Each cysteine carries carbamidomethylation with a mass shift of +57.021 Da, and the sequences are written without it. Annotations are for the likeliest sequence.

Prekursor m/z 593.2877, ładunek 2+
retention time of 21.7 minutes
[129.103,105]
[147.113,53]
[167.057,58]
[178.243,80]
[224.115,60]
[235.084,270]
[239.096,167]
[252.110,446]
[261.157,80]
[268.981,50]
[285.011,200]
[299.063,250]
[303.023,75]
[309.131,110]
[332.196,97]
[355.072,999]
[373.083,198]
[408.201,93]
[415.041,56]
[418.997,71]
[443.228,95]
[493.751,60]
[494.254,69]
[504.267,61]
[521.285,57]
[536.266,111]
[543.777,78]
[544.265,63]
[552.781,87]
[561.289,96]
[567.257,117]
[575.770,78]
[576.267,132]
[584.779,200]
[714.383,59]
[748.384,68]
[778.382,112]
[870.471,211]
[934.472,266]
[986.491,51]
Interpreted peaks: {"y1 +K": 147.113, "y2 +N": 261.157, "y3 +A": 332.196, "y7": 778.382, "y9 +GV": 934.472, "y10²⁺ +H": 536.266, "b2 +NH": 252.110, "b3 +G": 309.131, "b4 +V": 408.201, "b5 +I": 521.285, "y1-H2O": 129.103, "y7-CH4SO": 714.383, "y9-CH4SO": 870.471, "y10-CH4SO²⁺": 504.267, "b2-NH3": 235.084, "a2": 224.115, "p-CH4SO²⁺": 561.289, "p-NH3²⁺": 584.779}
Assignment: NHGVIM(+15.99)ADANK - 99%
Molecular formula: C48H80N16O17S
Intensity explained: 44%
From protein: Probable methylmalonate-semialdehyde/malonate-semialdehyde dehydrogenase [acylating], mitochondrial (alh-8, P52713)
Residues: 278-288
Organism: Caenorhabditis elegans

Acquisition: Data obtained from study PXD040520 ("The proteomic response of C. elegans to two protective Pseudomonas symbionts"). The biological material was derived from Caenorhabditis elegans. About 1,500 worms per replicate were lysed with SDS/guanidinium buffer, sonicated with glass beads, reduced, alkylated and digested by SP3. Label-free DDA HCD nanoLC-MS/MS used a 2 h gradient on a 50 cm C18 column with an Orbitrap Fusion Lumos. Conditions of this sample: material: whole body; genotype: wild type; treatment: Escherichia coli OP50 (control); time: 12 h post L4 (young adult); medium: peptone-free medium plates. Digestion of the proteins employed trypsin. Instrument: Orbitrap Fusion Lumos (fragmentation by HCD).